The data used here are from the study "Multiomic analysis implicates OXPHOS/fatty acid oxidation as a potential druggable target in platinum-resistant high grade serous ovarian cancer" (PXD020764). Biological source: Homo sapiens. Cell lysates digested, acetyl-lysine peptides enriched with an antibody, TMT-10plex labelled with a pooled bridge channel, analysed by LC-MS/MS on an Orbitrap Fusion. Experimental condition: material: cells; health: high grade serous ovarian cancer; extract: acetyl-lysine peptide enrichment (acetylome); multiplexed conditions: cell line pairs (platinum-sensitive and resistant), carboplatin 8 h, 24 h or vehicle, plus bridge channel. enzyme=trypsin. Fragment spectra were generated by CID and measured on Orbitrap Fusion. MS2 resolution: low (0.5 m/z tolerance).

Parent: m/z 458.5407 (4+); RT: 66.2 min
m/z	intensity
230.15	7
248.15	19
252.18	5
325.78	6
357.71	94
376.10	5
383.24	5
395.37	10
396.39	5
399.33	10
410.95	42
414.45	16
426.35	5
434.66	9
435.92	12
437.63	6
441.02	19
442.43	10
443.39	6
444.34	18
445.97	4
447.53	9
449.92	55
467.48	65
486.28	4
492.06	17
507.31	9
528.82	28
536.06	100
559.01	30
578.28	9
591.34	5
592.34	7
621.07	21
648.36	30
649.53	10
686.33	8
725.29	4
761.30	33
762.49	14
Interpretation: (tmt)-DVFK(ac)HTVK(tmt)K(tmt), 0.90
Mods: a TMT 6/10/11-plex tag on the N-terminus, acetylation on K4, a TMT 6/10/11-plex tag on K8 and a TMT 6/10/11-plex tag on K9
Molecular formula: C77[13C]12H146N17[15N]3O20
Calculated monoisotopic mass: 1830.1336 Da
Precursor mass error: +0.1 ppm
Share of listed intensity explained: 58%
Measured neutral mass: 1830.134 Da
Peak assignments: {"357.71": "y5^3", "376.10": "y1", "414.45": "y6^3", "426.35": "b2-H2O", "441.02": "b5-H2O^2", "444.34": "b2", "449.92": "b5^2", "467.48": "y4^2", "536.06": "y5^2", "591.34": "b3", "621.07": "y6^2", "761.30": "b4", "762.49": "b4+i"}